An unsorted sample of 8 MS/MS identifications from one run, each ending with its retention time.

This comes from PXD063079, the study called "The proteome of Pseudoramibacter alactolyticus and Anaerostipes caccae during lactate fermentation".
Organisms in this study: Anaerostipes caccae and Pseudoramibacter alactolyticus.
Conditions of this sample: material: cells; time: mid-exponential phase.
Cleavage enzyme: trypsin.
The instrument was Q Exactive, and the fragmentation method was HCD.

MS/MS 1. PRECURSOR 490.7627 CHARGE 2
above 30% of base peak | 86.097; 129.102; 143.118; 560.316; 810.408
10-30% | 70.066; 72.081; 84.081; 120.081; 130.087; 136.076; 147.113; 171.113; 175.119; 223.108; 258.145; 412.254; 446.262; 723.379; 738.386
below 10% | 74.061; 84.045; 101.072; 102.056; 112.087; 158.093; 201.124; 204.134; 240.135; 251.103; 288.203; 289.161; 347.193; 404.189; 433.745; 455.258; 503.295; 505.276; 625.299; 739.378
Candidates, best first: {"GLSYGGSLAR": "99%"}
Matched peaks: 86.097 [imm(L/I)], 112.087 [imm(R-NH3)], 136.076 [imm(Y)], 143.118 [a2], 158.093 [y1-NH3], 171.113 [b2], 175.119 [y1], 201.124 [internal LS], 223.108 [internal SY-CO], 240.135 [b3-H2O], 251.103 [internal SY], 258.145 [b3], 503.295 [y5], 560.316 [y6], 723.379 [y7], 810.408 [y8]
Retention time: 21.6 min

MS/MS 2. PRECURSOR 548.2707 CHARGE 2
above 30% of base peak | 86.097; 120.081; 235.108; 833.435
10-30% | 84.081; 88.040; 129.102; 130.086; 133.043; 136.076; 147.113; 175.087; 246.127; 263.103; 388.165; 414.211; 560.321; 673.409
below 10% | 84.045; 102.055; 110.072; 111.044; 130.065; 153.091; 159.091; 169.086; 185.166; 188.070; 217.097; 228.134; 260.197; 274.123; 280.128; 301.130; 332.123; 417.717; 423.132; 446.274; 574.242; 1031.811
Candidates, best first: {"DFC(cam)INWLK": "99%"}
Matched peaks: 84.081 [imm(K-NH3)], 86.097 [imm(L/I)], 88.040 [a1], 120.081 [imm(F)], 129.102 [y1-H2O], 130.086 [y1-NH3], 133.043 [imm(C(cam))], 147.113 [y1], 159.091 [imm(W)], 228.134 [internal IN], 235.108 [a2], 246.127 [internal C(cam)I-CO], 260.197 [y2], 263.103 [b2], 274.123 [internal C(cam)I], 301.130 [internal NW], 388.165 [internal C(cam)IN], 414.211 [internal INW], 423.132 [b3], 446.274 [y3], 560.321 [y4], 574.242 [internal C(cam)INW], 673.409 [y5], 833.435 [y6]
Retention time: 49.3 min

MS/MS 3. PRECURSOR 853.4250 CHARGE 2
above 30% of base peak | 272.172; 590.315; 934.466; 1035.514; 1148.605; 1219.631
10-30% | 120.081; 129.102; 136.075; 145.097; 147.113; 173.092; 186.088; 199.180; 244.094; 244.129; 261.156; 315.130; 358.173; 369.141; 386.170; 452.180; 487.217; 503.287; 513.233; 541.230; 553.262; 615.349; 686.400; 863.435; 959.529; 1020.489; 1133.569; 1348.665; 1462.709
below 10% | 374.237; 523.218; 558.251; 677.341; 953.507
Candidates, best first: {"TAANEALTAC(cam)ISEINK": "99%"}
Matched peaks: 129.102 [y1-H2O], 145.097 [a2], 147.113 [y1], 173.092 [b2], 186.088 [internal AN], 244.094 [internal NE], 244.129 [b3], 261.156 [y2], 315.130 [internal ANE], 358.173 [b4], 374.237 [y3], 386.170 [internal AANE], 487.217 [b5], 503.287 [y4], 541.230 [b6-NH3], 558.251 [b6], 590.315 [y5], 863.435 [y7], 934.466 [y8], 1035.514 [y9], 1148.605 [y10], 1219.631 [y11], 1348.665 [y12], 1462.709 [y13]
Retention time: 37.1 min

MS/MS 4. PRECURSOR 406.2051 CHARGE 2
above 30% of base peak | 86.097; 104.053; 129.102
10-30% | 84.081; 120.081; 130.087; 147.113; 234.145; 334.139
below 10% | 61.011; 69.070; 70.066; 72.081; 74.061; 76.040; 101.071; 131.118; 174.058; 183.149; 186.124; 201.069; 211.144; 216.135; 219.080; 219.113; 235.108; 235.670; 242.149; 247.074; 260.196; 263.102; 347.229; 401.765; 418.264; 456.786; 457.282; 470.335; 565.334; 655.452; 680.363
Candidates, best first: {"MDFALSK": "99%"}
Matched peaks: 84.081 [imm(K-NH3)], 86.097 [imm(L/I)], 104.053 [imm(M)], 120.081 [imm(F)], 129.102 [y1-H2O], 130.087 [y1-NH3], 147.113 [y1], 216.135 [y2-H2O], 219.080 [a2], 219.113 [internal FA], 234.145 [y2], 235.108 [internal DF-CO], 247.074 [b2], 263.102 [internal DF], 334.139 [internal DFA], 347.229 [y3], 418.264 [y4], 565.334 [y5], 680.363 [y6]
Retention time: 25.8 min

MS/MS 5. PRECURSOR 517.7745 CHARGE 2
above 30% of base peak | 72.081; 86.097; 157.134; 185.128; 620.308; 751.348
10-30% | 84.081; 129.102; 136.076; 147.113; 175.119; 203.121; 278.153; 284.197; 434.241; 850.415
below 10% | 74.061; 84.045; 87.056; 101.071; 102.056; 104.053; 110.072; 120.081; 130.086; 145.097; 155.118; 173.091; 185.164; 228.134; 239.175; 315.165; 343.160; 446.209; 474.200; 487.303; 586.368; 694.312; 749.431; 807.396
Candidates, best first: {"ALVMGEGVMK": "99%"}
Matched peaks: 72.081 [imm(V)], 84.045 [imm(E-H2O)], 84.081 [imm(K-NH3)], 86.097 [imm(L/I)], 102.056 [imm(E)], 104.053 [imm(M)], 129.102 [y1-H2O], 130.086 [y1-NH3], 147.113 [y1], 157.134 [a2], 185.128 [b2], 278.153 [y2], 284.197 [b3], 343.160 [internal GEGV], 434.241 [y4], 620.308 [y6], 751.348 [y7], 850.415 [y8]
Retention time: 27.8 min

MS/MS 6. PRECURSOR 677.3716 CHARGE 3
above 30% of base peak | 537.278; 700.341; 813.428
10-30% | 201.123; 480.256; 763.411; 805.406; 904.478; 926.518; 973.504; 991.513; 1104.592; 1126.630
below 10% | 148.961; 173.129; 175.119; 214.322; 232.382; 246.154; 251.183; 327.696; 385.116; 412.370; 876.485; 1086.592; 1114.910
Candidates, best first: {"DIYGDKLVSILLYGSFAR": "99%"}
Matched peaks: 175.119 [y1], 201.123 [a2], 246.154 [y2], 480.256 [y4], 537.278 [y5], 700.341 [y6], 805.406 [b7], 813.428 [y7], 876.485 [a8], 904.478 [b8], 926.518 [y8], 973.504 [b9-H2O], 991.513 [b9], 1086.592 [b10-H2O], 1104.592 [b10], 1126.630 [y10]
Retention time: 73.3 min

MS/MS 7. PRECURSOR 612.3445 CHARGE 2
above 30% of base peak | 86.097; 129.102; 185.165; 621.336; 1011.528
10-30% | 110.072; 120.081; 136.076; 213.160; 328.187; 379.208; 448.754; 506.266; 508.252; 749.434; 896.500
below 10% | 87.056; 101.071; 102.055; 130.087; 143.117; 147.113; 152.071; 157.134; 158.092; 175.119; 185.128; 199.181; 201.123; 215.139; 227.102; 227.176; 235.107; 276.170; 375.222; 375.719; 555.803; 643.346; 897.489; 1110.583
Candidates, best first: {"LVDFKIEFGR": "99%"}
Matched peaks: 86.097 [imm(L/I)], 102.055 [imm(E)], 120.081 [imm(F)], 158.092 [y1-NH3], 175.119 [y1], 185.165 [a2], 213.160 [b2], 276.170 [internal FK], 328.187 [b3], 375.222 [y6^2], 379.208 [y3], 448.754 [y7^2], 506.266 [y8^2], 508.252 [y4], 555.803 [y9^2], 621.336 [y5], 749.434 [y6], 896.500 [y7], 1011.528 [y8]
Retention time: 40.9 min

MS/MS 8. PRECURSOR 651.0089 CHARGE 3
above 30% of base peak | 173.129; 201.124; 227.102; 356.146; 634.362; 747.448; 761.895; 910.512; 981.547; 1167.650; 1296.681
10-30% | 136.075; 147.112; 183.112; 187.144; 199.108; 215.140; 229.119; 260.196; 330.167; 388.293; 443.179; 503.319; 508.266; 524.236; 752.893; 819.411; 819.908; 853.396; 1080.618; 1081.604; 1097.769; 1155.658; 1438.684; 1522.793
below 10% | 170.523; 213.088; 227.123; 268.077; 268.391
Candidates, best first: {"VTLDPEESVAYIMDKLK": "99%"}
Matched peaks: 136.075 [imm(Y)], 147.112 [y1], 173.129 [a2], 183.112 [b2-H2O], 187.144 [internal TL-CO], 199.108 [internal PE-CO], 201.124 [b2], 213.088 [internal DP], 215.140 [internal TL], 227.102 [internal PE], 229.119 [internal LD], 260.196 [y2], 330.167 [internal TLD], 356.146 [internal PEE], 388.293 [y3], 443.179 [internal PEES], 503.319 [y4], 634.362 [y5], 747.448 [y6], 752.893 [y13-H2O^2], 761.895 [y13^2], 819.411 [y14^2], 819.908 [y14^2 iso1], 853.396 [b8-H2O], 910.512 [y7], 981.547 [y8], 1080.618 [y9], 1167.650 [y10], 1296.681 [y11], 1522.793 [y13]
Retention time: 64.8 min